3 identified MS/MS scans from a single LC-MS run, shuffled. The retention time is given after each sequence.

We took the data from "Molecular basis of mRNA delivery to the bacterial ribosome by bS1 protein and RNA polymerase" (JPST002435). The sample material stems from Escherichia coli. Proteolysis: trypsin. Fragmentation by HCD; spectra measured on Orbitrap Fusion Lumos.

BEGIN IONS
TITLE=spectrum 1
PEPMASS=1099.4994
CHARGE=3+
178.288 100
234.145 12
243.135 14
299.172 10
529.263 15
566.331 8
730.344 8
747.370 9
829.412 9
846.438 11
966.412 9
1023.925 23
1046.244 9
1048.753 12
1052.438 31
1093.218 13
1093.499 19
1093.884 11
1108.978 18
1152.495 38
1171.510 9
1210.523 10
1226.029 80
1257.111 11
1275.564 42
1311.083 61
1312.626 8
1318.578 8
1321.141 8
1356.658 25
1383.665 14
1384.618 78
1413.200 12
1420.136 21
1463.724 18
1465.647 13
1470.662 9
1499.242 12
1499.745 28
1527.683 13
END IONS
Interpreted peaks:
1226.029: y21^2
1384.618: y24^2
1311.083: y23^2
1275.564: y22^2
1152.495: y20^2
1052.438: y18^2
1023.925: y17^2
1420.136: y25^2
1093.499: prec-H2O^3
1108.978: y19^2
529.263: b5
243.135: b2
1527.683: y27^2
1465.647: y12
234.145: y2
846.438: b8
1470.662: y26^2
966.412: y16^2
747.370: b7
1171.510: y10
829.412: b8-NH3
730.344: b7-NH3
1318.578: y11
Potential peptides:
1. LENTAFAVFSLGDSSYEFFC[Carbamidomethyl]QSGKDFDSK: very high, 99%
tR = 66.5 min

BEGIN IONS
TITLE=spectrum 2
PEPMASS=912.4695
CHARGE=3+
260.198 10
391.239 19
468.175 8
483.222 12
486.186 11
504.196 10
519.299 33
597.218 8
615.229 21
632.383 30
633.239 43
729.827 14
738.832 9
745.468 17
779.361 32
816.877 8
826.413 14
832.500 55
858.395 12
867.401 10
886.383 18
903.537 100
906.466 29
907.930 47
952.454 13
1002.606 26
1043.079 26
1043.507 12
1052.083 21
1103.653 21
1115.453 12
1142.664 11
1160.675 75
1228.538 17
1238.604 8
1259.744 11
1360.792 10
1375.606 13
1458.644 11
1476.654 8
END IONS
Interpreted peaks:
903.537: y8
1160.675: y11
832.500: y7
633.239: b6
519.299: y4
632.383: y5
906.466: prec-H2O^3
1043.079: y20-H2O^2
1002.606: y9
1052.083: y20^2
1103.653: y10
615.229: b6-H2O
391.239: y3
886.383: b9
1228.538: b12
745.468: y6
1375.606: b13
1115.453: b11
483.222: int(PGVND)
486.186: b5-H2O
1259.744: y12
1142.664: y11-H2O
1458.644: b14-H2O
1360.792: y13
504.196: b5
260.198: y2
1476.654: b14
Potential peptides:
1. EASTDEPGVNDLFTVGTVASILQMLK: very high, 99%
tR = 99.7 min

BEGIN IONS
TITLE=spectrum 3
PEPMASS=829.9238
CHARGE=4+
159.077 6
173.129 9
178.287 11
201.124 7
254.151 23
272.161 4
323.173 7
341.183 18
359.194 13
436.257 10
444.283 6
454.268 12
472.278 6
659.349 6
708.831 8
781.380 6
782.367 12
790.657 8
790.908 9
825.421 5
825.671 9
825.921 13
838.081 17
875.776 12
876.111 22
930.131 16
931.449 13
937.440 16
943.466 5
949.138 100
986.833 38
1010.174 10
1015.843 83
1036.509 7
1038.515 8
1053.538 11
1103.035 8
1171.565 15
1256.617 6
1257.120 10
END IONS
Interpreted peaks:
949.138: y25^3
1015.843: y27^3
986.833: y26^3
254.151: b3-H2O
876.111: y23^3 M+1
341.183: b4-H2O
838.081: y22^3
937.440: y7
930.131: y24^3
1171.565: y20^2
359.194: b4
931.449: y16^2
825.921: prec-NH3^4 M+1
454.268: b5-H2O
782.367: y13^2
875.776: y23^3
1053.538: y28^3
1257.120: y22^2 M+1
173.129: int(SI-CO)
825.671: prec-NH3^4
1103.035: y19^2
1038.515: y18^2
708.831: y12^2
1036.509: y8
201.124: int(SI)
472.278: b5
659.349: y5
781.380: y20^3
159.077: b2
1256.617: y22^2
444.283: a5
825.421: prec-H2O^4
272.161: b3
Potential peptides:
1. ASISLGYIGIHETINALFGGEHVYDNEQLR: very high, 99%
tR = 57.7 min